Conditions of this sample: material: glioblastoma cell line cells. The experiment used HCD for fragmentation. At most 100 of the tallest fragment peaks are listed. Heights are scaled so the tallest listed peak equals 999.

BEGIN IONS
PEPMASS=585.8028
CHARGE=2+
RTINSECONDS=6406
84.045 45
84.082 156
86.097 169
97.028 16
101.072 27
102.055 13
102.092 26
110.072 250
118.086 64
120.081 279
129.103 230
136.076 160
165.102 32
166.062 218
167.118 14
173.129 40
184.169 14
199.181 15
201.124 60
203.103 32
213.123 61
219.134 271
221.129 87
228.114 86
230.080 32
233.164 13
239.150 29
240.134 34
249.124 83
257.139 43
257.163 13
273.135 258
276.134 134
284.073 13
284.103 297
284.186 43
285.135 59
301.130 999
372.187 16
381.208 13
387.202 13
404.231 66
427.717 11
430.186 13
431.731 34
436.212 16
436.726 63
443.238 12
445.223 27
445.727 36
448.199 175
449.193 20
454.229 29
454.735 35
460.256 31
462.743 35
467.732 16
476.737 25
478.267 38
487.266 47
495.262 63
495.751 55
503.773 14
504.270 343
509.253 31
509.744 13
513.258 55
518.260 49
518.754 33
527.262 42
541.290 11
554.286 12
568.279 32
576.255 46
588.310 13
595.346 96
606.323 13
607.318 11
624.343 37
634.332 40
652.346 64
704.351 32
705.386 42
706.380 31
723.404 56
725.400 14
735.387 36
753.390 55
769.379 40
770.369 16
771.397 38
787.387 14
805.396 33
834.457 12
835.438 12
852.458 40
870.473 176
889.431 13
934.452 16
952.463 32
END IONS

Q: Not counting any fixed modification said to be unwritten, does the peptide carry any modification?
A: Nope.

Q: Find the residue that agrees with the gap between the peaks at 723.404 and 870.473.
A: The two peaks differ by 147.069; this matches phenylalanine (F), residue mass 147.068.

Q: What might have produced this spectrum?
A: YHFQKTFTV (0.99)

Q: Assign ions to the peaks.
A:
imm. Q-NH3 84.045
imm. K-NH3 84.082
imm. Q 101.072
imm. H 110.072
y1 118.086
imm. F 120.081
imm. Y 136.076
y2-H2O 201.124
y2 219.134
int(TF-CO) 221.129
int(TF) 249.124
int(HF-CO) 257.139
int(QK) 257.163
a2 273.135
int(FQ) 276.134
int(HF) 285.135
b2 301.130
int(FQK) 404.231
b3-H2O 430.186
b3 448.199
b7-H2O^2 467.732
b7^2 476.737
int(KTFT) 478.267
y8-H2O^2 495.262
y8-NH3^2 495.751
y8^2 504.270
b8-H2O^2 518.260
b8-NH3^2 518.754
b8^2 527.262
int(HFQK) 541.290
b4 576.255
y5 595.346
b5 704.351
y6-NH3 706.380
y6 723.404
b6-H2O 787.387
b6 805.396
y7-H2O 852.458
y7 870.473
b7-H2O 934.452
b7 952.463

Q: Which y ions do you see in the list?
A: y1, y2, y5, y6, y7 and y8.

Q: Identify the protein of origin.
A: E3 ubiquitin-protein ligase RFWD3 (RFWD3, Q6PCD5), residues 436 to 444.